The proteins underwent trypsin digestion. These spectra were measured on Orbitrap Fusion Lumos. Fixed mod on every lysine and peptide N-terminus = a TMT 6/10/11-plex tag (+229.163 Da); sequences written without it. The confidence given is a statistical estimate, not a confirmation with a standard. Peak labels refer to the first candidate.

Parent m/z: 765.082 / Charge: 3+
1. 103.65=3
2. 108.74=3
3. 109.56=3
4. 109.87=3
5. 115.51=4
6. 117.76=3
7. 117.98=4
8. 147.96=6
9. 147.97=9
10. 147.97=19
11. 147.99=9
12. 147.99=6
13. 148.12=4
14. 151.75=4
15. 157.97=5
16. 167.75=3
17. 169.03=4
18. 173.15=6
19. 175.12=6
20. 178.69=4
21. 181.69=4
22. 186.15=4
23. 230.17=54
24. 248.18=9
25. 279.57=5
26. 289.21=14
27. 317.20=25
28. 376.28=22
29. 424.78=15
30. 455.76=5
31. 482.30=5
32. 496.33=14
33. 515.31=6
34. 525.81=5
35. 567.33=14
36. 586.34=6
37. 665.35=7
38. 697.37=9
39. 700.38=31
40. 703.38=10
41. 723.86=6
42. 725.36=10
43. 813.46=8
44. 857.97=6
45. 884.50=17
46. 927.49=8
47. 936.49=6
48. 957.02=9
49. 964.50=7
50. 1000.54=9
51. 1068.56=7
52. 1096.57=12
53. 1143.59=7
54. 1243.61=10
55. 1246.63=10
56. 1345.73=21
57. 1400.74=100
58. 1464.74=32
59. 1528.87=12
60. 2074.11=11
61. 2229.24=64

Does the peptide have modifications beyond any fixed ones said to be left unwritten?
Yes. Modification(s): oxidation on M11.

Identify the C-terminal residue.
K (lysine).

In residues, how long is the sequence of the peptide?
16 residues.

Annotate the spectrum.
376.28 = y1+ +K, 424.78 = y3++ +KD, 482.30 = y4++ +D, 525.81 = y5++ +S, 317.20 = b1+ +S, 515.31 = b3+ +PT, 586.34 = b4+ +A, 700.38 = b6+ +GG, 813.46 = b7+ +L, 884.50 = b8+ +A, 1096.57 = b10+ +PD, 1243.61 = b11+ +M(ox), 1345.73 = y8-CH4SO+, 289.21 = a1+, 230.17 = intact tag

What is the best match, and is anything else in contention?
SPTAGGLAPDM(ox)SDKDK, probability 99%

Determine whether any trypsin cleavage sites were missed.
Cleavage did not occur after K14; the total is 1.